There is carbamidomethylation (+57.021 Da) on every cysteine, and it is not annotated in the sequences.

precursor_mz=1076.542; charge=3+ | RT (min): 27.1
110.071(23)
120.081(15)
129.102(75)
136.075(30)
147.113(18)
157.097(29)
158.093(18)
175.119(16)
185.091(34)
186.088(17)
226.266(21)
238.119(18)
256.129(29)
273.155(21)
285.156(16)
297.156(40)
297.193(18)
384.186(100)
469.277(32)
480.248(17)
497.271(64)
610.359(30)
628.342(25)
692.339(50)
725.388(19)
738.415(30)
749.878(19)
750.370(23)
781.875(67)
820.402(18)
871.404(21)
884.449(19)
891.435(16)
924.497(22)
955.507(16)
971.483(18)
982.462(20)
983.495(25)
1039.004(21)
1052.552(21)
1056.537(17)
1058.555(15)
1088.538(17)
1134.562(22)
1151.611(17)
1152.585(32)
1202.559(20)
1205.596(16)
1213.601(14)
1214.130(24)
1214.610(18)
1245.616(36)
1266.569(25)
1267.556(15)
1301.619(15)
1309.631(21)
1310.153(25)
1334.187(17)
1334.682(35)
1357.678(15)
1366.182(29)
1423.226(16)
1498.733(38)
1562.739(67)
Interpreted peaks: a2 157.10; y1-NH3 158.09; y1 175.12; b2 185.09; b3-H2O 238.12; b3 256.13; int PAQ 297.16; int PAK 297.19; b4 384.19; a5 469.28; b5-NH3 480.25; b5 497.27; b6 610.36; y6-CH4SO 628.34; y6 692.34; b7 738.42; y14-CH4SO(2+) 749.88; y14(2+) 781.88; y7 820.40; y8 891.44; b8 924.50; y18(2+) 982.46; y19(2+) 1039.00; b9 1052.55; y20(2+) 1088.54; b10 1151.61; y21(2+) 1152.59; y11-CH4SO 1202.56; y22(2+) 1245.62; y11 1266.57; y23(2+) 1309.63; y24-CH4SO(2+) 1334.19; y24-CH4SO(2+)+i 1334.68; y24-NH3(2+) 1357.68; y24(2+) 1366.18; y14-CH4SO 1498.73; y14 1562.74
Shortlist: {"SPAQILQWQVLSNTVPAKSCQAQPTTM(ox)AR": "probable, 90%"}
PTMs: oxidation on M27
Elemental formula: C138H227N41O44S2
Calculated monoisotopic mass: 3226.6227 Da
Cleavages seen: 16 of 28
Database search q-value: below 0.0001
Protein match: Kappa-casein (CSN3, P02668)
Protein positions: 90-118
Order not shown by the fragments: S1-P2, S12-V15, P16-K18, S19-Q21, P24-A28

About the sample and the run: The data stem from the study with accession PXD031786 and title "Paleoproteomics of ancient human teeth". Sampled organism(s): Homo sapiens. The sample: material: ancient tooth. Digestion: trypsin. MS used: Orbitrap Exploris 480.